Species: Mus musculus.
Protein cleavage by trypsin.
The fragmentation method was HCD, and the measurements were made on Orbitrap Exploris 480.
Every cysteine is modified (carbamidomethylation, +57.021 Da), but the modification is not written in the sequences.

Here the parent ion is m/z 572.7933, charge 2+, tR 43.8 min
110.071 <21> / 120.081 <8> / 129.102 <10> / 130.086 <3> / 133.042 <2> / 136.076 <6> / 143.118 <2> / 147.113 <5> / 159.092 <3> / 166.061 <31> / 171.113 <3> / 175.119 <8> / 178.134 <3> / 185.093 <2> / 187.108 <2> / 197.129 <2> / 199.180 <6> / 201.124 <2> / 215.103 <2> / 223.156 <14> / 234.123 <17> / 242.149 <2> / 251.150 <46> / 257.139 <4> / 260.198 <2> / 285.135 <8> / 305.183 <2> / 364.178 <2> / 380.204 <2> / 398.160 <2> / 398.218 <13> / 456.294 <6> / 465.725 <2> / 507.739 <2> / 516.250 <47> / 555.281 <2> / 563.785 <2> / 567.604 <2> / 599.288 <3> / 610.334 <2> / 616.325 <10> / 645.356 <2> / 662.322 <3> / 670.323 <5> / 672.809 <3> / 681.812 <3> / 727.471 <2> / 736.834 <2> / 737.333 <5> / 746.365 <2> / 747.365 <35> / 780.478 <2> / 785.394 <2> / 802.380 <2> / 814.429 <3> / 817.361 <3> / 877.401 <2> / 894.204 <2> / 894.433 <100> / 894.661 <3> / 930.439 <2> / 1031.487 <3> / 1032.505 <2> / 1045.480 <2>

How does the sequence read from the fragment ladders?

Taking the precursor at m/z 572.7933 with its charge of 2+, we get a neutral mass of 1143.572 Da.

y ladder, starting at 19.018 for water plus a proton, read from the C-terminus:
y1 175.119: +156.101 = R
y? 456.294: +281.175 = a gap (residues unknown)
y? 616.325: +160.031 = C(+57.02)
y? 747.365: +131.040 = M
y? 894.433: +147.068 = F
y? 1031.487: +137.054 = H
Last y ion to whole peptide (MH+): 113.09 = L/I

The b series goes from the N-terminus, and its starting value is a proton (1.007):
b2 251.150: +250.143 = possibly H + L/I (order not shown)
b3 398.218: +147.068 = F

Reading, N- to C-terminus: LHFMC{281.175}R (unresolved stretches are given as masses). Any L could be I.

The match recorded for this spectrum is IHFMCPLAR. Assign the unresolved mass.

- PLA: calculated 281.174, observed 281.175
Whole peptide: calculated 1143.568 Da, measured 1143.572.

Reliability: very high, 99%
Assigned peaks:
894.433,y7
516.250,y8 2+
251.150,b2
747.365,y6
110.071,immonium H
223.156,a2
398.218,b3
616.325,y5
285.135,HF internal
175.119,y1
120.081,immonium F
456.294,y4
257.139,HF-CO internal
1031.487,y8
507.739,y8-NH3 2+
380.204,b3-H2O
563.785,parent-H2O 2+
877.401,y7-NH3
133.042,immonium C(cam)